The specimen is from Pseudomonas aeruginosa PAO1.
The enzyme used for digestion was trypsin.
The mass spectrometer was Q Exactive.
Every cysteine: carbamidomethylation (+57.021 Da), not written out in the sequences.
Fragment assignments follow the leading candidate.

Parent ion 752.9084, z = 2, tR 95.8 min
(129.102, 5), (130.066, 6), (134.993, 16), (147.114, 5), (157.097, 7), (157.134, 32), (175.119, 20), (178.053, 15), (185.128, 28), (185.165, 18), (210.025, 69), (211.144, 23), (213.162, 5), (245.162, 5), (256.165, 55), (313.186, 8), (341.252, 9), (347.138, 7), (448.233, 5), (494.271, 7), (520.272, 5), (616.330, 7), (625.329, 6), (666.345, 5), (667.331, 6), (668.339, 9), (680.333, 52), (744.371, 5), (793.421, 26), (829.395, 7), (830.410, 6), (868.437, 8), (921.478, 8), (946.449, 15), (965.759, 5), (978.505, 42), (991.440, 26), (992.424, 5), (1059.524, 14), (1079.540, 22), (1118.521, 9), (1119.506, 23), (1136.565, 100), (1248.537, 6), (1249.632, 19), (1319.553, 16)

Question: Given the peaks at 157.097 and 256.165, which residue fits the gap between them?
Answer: Gap of 99.068 observed, consistent with residue mass 99.068 for valine (V).

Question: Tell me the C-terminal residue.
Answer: Arginine, R.

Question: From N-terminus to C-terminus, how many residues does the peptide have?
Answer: The peptide has 15 residues.

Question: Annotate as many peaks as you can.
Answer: {"y1": 175.119, "y4": 494.271, "y6": 680.333, "y7": 793.421, "y8": 921.478, "y9": 978.505, "y10": 1079.540, "y11": 1136.565, "y12++": 625.329, "b2": 157.097, "b3": 256.165, "y12-H2O++": 616.330, "y13-NH3++": 666.345, "a2": 129.102}

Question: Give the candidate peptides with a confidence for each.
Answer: VGVIGTGQIGETFAR (confidence 99%)

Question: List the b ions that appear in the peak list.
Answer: b2 and b3.

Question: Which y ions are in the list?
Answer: y1, y4, y6, y7, y8, y9, y10, y11 and y12.